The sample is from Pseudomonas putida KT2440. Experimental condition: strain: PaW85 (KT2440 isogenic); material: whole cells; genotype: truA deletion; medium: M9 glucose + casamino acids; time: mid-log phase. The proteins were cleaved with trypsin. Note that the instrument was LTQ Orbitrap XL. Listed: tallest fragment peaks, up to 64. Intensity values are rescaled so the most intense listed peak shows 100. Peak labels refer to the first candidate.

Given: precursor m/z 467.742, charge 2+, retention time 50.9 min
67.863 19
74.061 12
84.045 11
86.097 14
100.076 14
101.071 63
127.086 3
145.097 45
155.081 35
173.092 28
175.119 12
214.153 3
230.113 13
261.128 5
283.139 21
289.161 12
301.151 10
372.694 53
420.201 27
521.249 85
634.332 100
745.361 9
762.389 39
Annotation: y1 = 175.119; y2 = 289.161; y3 = 420.201; y4 = 521.249; y4++ = 261.128; y5 = 634.332; y6 = 762.389; b2 = 173.092; b3 = 301.151; y6-NH3 = 745.361; y6-H2O++ = 372.694; b2-H2O = 155.081; b3-H2O = 283.139; a2 = 145.097; internal TQ = 230.113; T immonium = 74.061; Q-NH3 immonium = 84.045; L/I immonium = 86.097; Q immonium = 101.071
Best hit: ATQLTMNR
Match probability: 99%
Modified residues: none; Calculated mass: 933.4702 Da; Explained intensity: 94%; Cleavages seen: 6 of 7; From protein: Formate-dependent phosphoribosylglycinamide formyltransferase (purT, Q88MW1); Taxon: Pseudomonas putida